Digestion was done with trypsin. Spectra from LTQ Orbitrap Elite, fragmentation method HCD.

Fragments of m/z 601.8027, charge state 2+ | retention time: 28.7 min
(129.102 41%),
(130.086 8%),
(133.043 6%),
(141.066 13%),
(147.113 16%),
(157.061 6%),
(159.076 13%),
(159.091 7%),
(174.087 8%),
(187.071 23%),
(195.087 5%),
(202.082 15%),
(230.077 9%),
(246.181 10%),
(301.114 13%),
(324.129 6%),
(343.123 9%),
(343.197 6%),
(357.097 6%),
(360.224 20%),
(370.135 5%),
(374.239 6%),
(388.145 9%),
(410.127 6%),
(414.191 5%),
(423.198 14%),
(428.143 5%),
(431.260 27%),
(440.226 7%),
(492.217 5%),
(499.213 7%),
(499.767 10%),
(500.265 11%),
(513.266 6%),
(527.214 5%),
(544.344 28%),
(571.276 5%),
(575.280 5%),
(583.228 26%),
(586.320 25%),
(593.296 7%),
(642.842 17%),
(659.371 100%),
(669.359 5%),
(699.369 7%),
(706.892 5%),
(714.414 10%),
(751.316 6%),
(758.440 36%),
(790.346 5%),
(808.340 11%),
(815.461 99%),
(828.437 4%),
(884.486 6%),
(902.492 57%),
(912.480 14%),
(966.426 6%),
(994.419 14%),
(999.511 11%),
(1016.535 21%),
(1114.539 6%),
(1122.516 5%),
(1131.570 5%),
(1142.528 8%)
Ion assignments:
y(1)-H2O	129.102
y(1)-NH3	130.086
y(1)	147.113
a(2)	159.076
int(NS-CO)	174.087
b(2)	187.071
int(NS)	202.082
int(DN)	230.077
y(2)	246.181
b(3)	301.114
y(3)-NH3	343.197
y(3)	360.224
b(4)-H2O	370.135
b(4)	388.145
b(5)-NH3	428.143
y(4)	431.260
y(10)-H2O++	499.767
y(10)-H2O++ 13C	500.265
b(6)-NH3	527.214
y(5)	544.344
p-NH3++	593.296
y(6)	659.371
y(7)	758.440
y(8)	815.461
y(9)-H2O	884.486
y(9)	902.492
y(10)-NH3	999.511
y(10)	1016.535
y(11)-NH3	1114.539
y(11)	1131.570
Plausible peptides:
- ADNSGVDLANVK (near certain, 99%)
Modifications: none | Intensity explained: 68% | Bond coverage: 11 of 11 | Order not shown by the fragments: none